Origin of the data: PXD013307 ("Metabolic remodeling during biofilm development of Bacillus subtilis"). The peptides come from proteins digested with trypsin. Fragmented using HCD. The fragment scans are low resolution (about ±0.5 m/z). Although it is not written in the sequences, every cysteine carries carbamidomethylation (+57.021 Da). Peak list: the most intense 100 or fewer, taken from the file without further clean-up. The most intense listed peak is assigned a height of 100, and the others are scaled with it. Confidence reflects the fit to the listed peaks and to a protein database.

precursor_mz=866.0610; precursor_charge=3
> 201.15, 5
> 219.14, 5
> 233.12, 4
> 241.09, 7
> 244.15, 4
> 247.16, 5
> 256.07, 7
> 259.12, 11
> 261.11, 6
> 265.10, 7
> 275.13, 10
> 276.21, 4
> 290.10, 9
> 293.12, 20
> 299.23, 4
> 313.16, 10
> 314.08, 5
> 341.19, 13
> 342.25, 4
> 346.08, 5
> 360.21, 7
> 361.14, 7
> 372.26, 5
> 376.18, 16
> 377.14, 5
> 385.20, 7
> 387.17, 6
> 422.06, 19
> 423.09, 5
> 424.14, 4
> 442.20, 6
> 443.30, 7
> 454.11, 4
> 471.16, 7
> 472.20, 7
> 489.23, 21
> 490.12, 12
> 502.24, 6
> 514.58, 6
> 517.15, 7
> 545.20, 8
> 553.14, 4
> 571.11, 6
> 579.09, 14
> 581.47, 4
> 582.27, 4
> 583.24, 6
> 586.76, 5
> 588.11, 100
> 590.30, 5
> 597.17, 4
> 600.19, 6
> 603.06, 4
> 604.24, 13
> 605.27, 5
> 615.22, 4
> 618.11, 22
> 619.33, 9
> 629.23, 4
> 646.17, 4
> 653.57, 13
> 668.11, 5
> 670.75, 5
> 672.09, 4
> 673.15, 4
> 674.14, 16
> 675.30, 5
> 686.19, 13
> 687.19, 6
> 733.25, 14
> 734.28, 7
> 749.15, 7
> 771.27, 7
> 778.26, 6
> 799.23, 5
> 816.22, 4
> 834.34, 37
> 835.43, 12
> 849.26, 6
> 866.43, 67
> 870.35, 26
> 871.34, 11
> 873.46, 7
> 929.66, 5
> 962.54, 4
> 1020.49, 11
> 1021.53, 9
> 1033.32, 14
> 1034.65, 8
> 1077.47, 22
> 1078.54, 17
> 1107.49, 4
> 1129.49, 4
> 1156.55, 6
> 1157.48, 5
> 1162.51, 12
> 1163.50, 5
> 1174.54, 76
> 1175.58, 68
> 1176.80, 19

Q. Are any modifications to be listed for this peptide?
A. The answer is no.

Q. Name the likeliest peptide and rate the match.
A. ALAECEPVYEEMPGWTEDITGAK
Certainty: almost certain
Competing matches: none

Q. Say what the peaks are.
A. 256.07 b3, 275.13 y3, 376.18 y4, 377.14 y4 iso1, 385.20 b4, 472.20 y5-17, 489.23 y5, 545.20 b5, 588.11 y11(2+), 604.24 y6, 605.27 y6 iso1, 653.57 y12(2+), 674.14 b6, 675.30 b6 iso1, 733.25 y7, 734.28 y7 iso1, 771.27 b7, 834.34 y8, 835.43 y8 iso1, 870.35 b8, 871.34 b8 iso1, 1020.49 y9, 1021.53 y9 iso1, 1033.32 b9, 1077.47 y10, 1078.54 y10 iso1, 1162.51 b10, 1163.50 b10 iso1, 1174.54 y11, 1175.58 y11 iso1